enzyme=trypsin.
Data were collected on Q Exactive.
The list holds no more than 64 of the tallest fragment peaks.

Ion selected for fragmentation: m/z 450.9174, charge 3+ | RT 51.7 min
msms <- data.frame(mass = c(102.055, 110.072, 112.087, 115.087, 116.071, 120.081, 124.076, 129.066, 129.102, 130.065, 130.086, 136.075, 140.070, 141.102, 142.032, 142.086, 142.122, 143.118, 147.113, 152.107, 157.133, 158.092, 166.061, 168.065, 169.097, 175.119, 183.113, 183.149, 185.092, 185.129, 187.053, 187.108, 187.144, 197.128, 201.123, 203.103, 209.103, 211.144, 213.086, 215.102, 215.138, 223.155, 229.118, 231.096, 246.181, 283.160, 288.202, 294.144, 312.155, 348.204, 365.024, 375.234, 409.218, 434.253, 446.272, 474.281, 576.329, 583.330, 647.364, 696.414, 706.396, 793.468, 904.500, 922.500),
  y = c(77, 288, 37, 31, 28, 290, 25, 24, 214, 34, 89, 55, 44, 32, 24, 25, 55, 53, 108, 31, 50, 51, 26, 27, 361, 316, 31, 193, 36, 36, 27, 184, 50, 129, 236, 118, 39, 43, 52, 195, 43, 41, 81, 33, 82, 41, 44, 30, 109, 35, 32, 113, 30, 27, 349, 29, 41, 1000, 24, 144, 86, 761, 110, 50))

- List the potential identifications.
  * VDLTEPIHASLR	99%

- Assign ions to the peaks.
  583.330: y5; 793.468: y7; 446.272: y4; 175.119: y1; 110.072: imm H; 201.123: int(SL); 215.102: b2; 183.149: int(PI-CO); 187.108: a2; 696.414: y6; 197.128: int(LT-H2O); 203.103: int(TE-CO); 375.234: y3; 904.500: y8-H2O; 229.118: int(DL); 102.055: imm E; 213.086: int(TE-H2O); 158.092: y1-NH3; 187.144: int(LT-CO); 288.202: y2; 211.144: int(PI); 215.138: int(LT); 283.160: y5-H2O 2+; 209.103: int(HA); 112.087: imm R-NH3; 348.204: int(PIH); 231.096: int(TE); 183.113: int(SL-H2O); 409.218: int(IHAS)

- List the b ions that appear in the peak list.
  b2.